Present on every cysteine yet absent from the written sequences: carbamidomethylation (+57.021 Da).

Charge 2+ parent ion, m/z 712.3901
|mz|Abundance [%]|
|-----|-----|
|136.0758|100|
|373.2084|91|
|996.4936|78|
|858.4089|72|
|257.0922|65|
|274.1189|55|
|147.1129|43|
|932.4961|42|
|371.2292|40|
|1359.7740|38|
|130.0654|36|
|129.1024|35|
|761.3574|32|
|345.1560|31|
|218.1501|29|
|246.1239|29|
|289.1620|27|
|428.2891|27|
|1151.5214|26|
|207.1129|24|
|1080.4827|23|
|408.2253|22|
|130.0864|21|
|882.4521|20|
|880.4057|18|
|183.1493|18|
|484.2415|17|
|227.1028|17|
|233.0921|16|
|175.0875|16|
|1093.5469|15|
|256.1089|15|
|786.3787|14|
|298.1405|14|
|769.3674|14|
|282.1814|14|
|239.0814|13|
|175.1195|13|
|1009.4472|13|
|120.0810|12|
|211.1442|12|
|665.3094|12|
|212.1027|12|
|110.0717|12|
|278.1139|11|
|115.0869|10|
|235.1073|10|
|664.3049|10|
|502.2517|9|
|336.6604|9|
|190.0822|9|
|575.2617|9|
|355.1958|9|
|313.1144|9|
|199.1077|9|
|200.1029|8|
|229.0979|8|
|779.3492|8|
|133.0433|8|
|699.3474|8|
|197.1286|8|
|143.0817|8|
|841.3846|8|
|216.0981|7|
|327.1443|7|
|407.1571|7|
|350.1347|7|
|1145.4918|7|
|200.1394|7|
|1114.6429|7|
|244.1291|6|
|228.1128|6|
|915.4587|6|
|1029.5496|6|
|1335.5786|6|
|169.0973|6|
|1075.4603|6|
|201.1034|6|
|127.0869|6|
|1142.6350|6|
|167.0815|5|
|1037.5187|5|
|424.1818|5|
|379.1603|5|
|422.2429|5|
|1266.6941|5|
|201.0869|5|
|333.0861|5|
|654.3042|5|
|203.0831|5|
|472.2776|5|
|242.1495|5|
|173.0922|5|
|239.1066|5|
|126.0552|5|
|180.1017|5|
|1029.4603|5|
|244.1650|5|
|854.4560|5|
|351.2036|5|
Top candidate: RPSM[Oxidation]SPPLNPLAK
Confidence: 99%
Mods: oxidation on M4
Elemental formula: C62H106N18O18S
Calculated monoisotopic mass: 1422.7653 Da
Precursor mass error: +0.2 ppm
Explained intensity: 22%
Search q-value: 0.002
Stretches of unproven order: R1-S5
Peak identities: y1 +K 147.1129; y2 +A 218.1501; y4 +PL 428.2891; b5 575.2617; b6^2 +P 336.6604; b7 +P 769.3674; b8 +L 882.4521; b9 +N 996.4936; b10 +P 1093.5469; y1-18 129.1024; y1-17 130.0864; y2-18 200.1394; b6-18 654.3042; b9-64 932.4961; b10-64 1029.5496; b11-64 1142.6350; a8 854.4560

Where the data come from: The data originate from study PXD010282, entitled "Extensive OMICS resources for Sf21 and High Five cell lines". The study covers Spodoptera frugiperda and Trichoplusia ni. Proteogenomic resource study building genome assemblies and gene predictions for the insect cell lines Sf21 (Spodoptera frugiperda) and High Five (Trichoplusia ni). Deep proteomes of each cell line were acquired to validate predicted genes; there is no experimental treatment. Conditions of this sample: strain: Sf21; material: cells; extract: tryptic peptides, high pH reversed-phase prefractionated; method: MaxQuant Andromeda peak list, HCD FTMS. The protease here was trypsin. These are deconvoluted peaks, so an ion of higher charge, the precursor included, can appear at its 1+ m/z.